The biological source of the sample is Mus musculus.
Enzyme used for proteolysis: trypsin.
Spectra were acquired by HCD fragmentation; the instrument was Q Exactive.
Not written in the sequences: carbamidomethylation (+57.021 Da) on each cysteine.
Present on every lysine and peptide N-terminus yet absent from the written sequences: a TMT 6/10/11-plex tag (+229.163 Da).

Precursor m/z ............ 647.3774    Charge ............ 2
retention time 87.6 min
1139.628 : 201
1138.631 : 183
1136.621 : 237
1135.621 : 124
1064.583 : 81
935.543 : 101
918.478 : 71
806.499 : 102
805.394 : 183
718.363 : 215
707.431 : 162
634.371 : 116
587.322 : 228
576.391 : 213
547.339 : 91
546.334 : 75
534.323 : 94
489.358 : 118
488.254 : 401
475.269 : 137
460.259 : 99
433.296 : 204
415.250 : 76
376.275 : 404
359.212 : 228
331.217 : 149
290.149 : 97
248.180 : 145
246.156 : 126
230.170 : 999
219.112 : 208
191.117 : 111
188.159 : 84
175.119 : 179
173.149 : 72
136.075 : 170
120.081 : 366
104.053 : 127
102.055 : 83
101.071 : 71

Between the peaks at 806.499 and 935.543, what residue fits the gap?
Measured gap 129.044 versus residue mass 129.043: a match to glutamate (E).

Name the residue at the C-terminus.
K, that is, lysine.

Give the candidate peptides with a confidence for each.
EEVMSLK (99%)

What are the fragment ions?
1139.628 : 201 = n/a
1138.631 : 183 = n/a
1136.621 : 237 = n/a
1135.621 : 124 = n/a
1064.583 : 81 = n/a
935.543 : 101 = y6
918.478 : 71 = b6
806.499 : 102 = y5
805.394 : 183 = b5
718.363 : 215 = b4
707.431 : 162 = y4
634.371 : 116 = n/a
587.322 : 228 = b3
576.391 : 213 = y3
547.339 : 91 = n/a
546.334 : 75 = n/a
534.323 : 94 = n/a
489.358 : 118 = y2
488.254 : 401 = b2
475.269 : 137 = n/a
460.259 : 99 = a2
433.296 : 204 = n/a
415.250 : 76 = n/a
376.275 : 404 = y1
359.212 : 228 = b1
331.217 : 149 = a1
290.149 : 97 = n/a
248.180 : 145 = n/a
246.156 : 126 = n/a
230.170 : 999 = whole tag
219.112 : 208 = n/a
191.117 : 111 = n/a
188.159 : 84 = n/a
175.119 : 179 = n/a
173.149 : 72 = n/a
136.075 : 170 = n/a
120.081 : 366 = n/a
104.053 : 127 = immonium M
102.055 : 83 = immonium E
101.071 : 71 = n/a

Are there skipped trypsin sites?
Zero missed sites.

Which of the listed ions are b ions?
b1, b2, b3, b4, b5 and b6.

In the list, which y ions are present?
y1, y2, y3, y4, y5 and y6.